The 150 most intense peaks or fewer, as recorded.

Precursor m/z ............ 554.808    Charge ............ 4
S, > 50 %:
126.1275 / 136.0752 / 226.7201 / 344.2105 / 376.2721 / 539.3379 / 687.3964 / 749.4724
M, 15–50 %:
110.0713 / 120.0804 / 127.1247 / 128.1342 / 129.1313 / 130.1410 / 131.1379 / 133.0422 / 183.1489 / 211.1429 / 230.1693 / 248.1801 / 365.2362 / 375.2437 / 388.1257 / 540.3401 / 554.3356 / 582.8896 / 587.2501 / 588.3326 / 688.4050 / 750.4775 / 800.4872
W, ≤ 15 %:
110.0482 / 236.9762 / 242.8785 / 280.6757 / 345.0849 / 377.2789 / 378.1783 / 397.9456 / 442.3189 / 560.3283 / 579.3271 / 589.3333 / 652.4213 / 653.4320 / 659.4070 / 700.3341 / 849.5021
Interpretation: (tmt)-NPFVIC(cam)GSTYVPIYK(tmt), 0.99
Modified residues: a TMT 6/10/11-plex tag on the N-terminus, carbamidomethylation on C6 and a TMT 6/10/11-plex tag on K15; Share of listed intensity explained: 73%; Bond coverage: 8 of 14; Precursor neutral mass: 2215.203 Da
Fragment assignments:
120.0804,immonium F
126.1275,tag reporter
127.1247,tag reporter
128.1342,tag reporter
129.1313,tag reporter
130.1410,tag reporter
131.1379,tag reporter
133.0422,immonium C(cam)
136.0752,immonium Y
183.1489,int(PI-CO)
211.1429,int(PI)
230.1693,cleaved tag
344.2105,b1
375.2437,y4²⁺
376.2721,y1
377.2789,y1 iso1
539.3379,y2
540.3401,y2 iso1
560.3283,a3
588.3326,b3
589.3333,b3 iso1
652.4213,y3
659.4070,a4
687.3964,b4
688.4050,b4 iso1
749.4724,y4
750.4775,y4 iso1
800.4872,b5

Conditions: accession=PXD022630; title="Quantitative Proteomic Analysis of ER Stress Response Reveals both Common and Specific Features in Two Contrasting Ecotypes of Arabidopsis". Source organism: Arabidopsis thaliana. Sample details: material: whole seedlings. The enzyme used for digestion was trypsin. Precursors were fragmented using HCD; instrument: Q Exactive.